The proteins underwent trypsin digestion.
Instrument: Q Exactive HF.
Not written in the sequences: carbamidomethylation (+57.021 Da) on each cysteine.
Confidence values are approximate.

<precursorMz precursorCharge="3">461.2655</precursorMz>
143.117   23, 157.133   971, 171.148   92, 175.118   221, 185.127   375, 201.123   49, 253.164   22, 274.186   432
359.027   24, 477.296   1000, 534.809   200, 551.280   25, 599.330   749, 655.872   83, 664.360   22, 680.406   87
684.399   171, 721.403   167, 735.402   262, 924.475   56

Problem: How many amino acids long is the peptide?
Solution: Residues: 12.

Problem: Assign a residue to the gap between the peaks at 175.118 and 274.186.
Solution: The residue mass of valine (V) is 99.068, which matches the gap of 99.068.

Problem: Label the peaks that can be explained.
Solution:
- a2, 157.133
- y1, 175.118
- b2, 185.127
- y2, 274.186
- y8²⁺, 477.296
- y9²⁺, 534.809
- y10²⁺, 599.330
- y11²⁺, 655.872
- y6, 684.399

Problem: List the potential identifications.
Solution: ALEN(deam)IRPALEVR
Estimated confidence: 0.99

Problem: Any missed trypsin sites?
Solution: None present.

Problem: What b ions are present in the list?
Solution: b2.